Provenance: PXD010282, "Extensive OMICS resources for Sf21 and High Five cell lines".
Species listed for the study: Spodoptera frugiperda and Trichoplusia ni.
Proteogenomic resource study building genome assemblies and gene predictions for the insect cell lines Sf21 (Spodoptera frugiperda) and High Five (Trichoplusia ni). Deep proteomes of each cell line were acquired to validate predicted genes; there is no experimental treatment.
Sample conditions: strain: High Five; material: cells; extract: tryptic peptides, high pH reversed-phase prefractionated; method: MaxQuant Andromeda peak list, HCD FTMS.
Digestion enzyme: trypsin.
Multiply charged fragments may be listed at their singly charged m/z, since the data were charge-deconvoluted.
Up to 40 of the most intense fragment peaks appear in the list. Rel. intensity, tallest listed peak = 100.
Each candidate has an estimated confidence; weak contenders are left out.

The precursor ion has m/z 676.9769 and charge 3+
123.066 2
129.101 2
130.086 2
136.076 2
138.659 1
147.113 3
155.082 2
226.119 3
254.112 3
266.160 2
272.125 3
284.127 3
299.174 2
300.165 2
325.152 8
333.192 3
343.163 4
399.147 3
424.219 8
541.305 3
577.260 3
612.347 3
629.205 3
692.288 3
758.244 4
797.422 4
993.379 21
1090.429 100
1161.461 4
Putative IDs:
- EAAAVVAGAGAAPGEDDDEWK - 99%
Mass error: +0.8 ppm
Backbone bonds with an ion: 12 of 20
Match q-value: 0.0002
Taxon: Trichoplusia ni
Order taken from the database: E1-A3, G8-G10, G14-D16, D18-E19
Interpreted peaks: 147.113 -> y1; 333.192 -> y2; 577.260 -> y4; 692.288 -> y5; 993.379 -> y8; 1090.429 -> y9; 1161.461 -> y10; 272.125 -> b3; 343.163 -> b4; 541.305 -> b6; 612.347 -> b7; 797.422 -> b10; 129.101 -> y1-H2O; 130.086 -> y1-NH3; 254.112 -> b3-H2O; 325.152 -> b4-H2O; 424.219 -> b5-H2O; 155.082 -> internal-PG; 226.119 -> internal-APG; 284.127 -> internal-PGE; 299.174 -> internal-VAGA; 629.205 -> internal-PGEDDD